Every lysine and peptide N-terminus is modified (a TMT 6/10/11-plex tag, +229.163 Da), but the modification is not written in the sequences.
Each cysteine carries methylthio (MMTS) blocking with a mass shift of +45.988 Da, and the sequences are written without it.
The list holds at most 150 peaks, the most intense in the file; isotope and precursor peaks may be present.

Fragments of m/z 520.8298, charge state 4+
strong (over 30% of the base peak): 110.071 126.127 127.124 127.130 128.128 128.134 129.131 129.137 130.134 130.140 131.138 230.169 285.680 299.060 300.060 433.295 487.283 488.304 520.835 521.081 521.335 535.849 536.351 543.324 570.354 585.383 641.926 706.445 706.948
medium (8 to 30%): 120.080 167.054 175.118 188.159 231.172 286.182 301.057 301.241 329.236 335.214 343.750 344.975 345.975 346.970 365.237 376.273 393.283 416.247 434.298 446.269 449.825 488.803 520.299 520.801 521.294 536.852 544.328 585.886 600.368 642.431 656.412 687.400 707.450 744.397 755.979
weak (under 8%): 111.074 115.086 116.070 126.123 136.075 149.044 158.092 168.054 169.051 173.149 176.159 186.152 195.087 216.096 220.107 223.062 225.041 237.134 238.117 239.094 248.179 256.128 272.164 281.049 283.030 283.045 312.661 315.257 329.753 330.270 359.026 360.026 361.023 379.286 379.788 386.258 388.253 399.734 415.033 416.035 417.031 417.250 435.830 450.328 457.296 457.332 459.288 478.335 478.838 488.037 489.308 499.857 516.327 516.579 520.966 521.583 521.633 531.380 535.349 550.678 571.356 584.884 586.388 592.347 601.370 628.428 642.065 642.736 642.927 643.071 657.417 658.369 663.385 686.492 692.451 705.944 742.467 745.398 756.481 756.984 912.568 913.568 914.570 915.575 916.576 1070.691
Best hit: VKVLGDVIEVHGK (99%)
Modified residues: only the fixed ones
Theoretical neutral mass: 2079.3024 Da
Precursor mass error: -5.9 ppm
Share of listed intensity explained: 62%
Backbone bonds with an ion: 12 of 12
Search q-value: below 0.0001
Measured neutral mass: 2079.290 Da
Residues the ladder does not order: none
Peak annotations:
ion	m/z
y1	376.273
y2	433.295
y3	570.354
y3^2	285.680
y4^2	335.214
y5^2	399.734
b1	329.236
b2	686.492
b2^2	343.750
b3^2	393.283
b4^2	449.825
b5^2	478.335
b6	1070.691
b6^2	535.849
b7^2	585.383
b8^2	641.926
b9^2	706.445
b10^2	755.979
a1	301.241
p-18^4	516.327
int HG	195.087
int VH	237.134
int KV	457.332
imm(H)	110.071
cleaved tag	230.169
reporter ion	126.123
reporter ion	126.127
reporter ion	127.124
reporter ion	127.130
reporter ion	128.128
reporter ion	128.134
reporter ion	129.131
reporter ion	129.137
reporter ion	130.134
reporter ion	130.140
reporter ion	131.138
imm(H) M+1	111.074
cleaved tag M+1	231.172
y3^2 M+1	286.182
y2 M+1	434.298
b4^2 M+1	450.328
b5^2 M+1	478.838
p-18^4 M+1	516.579
b6^2 M+1	536.351
b6^2 M+2	536.852
y3 M+1	571.356
b7^2 M+1	585.886
b7^2 M+2	586.388
b8^2 M+1	642.431
b8^2 M+2	642.927
b9^2 M+1	706.948
b9^2 M+2	707.450
b10^2 M+1	756.481
b10^2 M+2	756.984
Probable second peptide in the scan: WALSQSNPSALR, charge 3, m/z 520.29; its peaks: y1 175.118, y4 446.269, b2 487.283, y5 543.324, b3 600.368, b4 687.400, y7 744.397

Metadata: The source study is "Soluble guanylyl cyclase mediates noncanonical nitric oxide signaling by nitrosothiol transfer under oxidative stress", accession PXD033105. Species listed for the study: Mus musculus and Rattus norvegicus. Protease: trypsin. Spectra were acquired on Q Exactive HF.